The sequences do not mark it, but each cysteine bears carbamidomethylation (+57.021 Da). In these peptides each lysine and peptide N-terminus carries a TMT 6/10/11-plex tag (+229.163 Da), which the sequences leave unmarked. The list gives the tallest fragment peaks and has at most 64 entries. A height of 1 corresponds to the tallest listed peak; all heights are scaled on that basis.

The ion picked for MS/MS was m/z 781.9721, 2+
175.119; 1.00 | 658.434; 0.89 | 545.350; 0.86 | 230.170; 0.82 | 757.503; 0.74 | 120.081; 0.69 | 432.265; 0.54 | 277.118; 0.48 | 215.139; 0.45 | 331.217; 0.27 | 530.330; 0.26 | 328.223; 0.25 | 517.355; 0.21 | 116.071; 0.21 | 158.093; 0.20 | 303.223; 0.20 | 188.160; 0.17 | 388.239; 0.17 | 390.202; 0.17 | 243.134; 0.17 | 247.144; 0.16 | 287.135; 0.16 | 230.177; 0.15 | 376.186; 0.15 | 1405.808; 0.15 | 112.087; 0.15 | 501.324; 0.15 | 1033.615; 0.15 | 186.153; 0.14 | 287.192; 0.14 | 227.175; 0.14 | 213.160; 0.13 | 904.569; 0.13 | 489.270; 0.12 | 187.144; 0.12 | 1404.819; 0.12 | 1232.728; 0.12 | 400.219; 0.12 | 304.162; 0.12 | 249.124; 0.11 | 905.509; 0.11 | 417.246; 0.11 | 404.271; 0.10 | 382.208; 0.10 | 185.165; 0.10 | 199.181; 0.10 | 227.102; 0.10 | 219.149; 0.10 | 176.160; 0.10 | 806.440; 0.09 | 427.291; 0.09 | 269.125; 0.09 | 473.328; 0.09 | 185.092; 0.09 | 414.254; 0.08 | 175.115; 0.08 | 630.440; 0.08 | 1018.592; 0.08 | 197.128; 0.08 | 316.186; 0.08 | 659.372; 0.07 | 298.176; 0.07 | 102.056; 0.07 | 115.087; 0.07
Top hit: TTLLVFEILER
Assignment confidence: 99%
Also possible: nothing close
Modified residues: only the fixed ones
Monoisotopic mass: 1561.9282 Da
Explained intensity: 83%
Source protein: Bifunctional phosphoribosylaminoimidazole carboxylase/phosphoribosylaminoimidazole succinocarboxamide synthetase (Paics, Q9I7S8)
Location: 173-183
Protein's organism: Drosophila melanogaster
Fragment ions:
- 175.119: y1
- 658.434: b4
- 545.350: b3
- 230.170: tag ion
- 757.503: b5
- 120.081: immonium F
- 432.265: b2
- 277.118: int FE
- 215.139: int TL
- 331.217: b1
- 530.330: y4
- 328.223: int TLL
- 517.355: a3
- 158.093: y1-NH3
- 303.223: a1
- 390.202: int FEI
- 243.134: int EI
- 247.144: int VF
- 287.135: y2-NH3
- 376.186: int VFE
- 112.087: immonium R-NH3
- 1033.615: b7
- 227.175: int LL
- 213.160: int LV
- 904.569: b6
- 489.270: int LVFE
- 187.144: int TL-CO
- 1232.728: y10
- 400.219: y3-NH3
- 304.162: y2
- 249.124: int FE-CO
- 905.509: y7
- 417.246: y3
- 404.271: a2
- 185.165: int LV-CO
- 199.181: int LL-CO
- 219.149: int VF-CO
- 806.440: y6
- 427.291: int TLLV
- 414.254: b2-H2O
- 630.440: a4
- 1018.592: y8
- 197.128: int TL-H2O
- 659.372: y5
- 102.056: immonium E

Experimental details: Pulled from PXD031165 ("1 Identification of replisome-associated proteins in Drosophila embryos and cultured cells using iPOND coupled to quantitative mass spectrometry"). In terms of species, the sample is from Drosophila melanogaster. Recorded for this sample: material: whole embryos; time: 3-5 h after egg laying (post-MZT); extract: iPOND streptavidin pull-down of EdU-labelled nascent chromatin; multiplexed conditions: EdU pulse and thymidine chase replicates. The enzyme used for digestion was trypsin. Peptide fragmentation: HCD.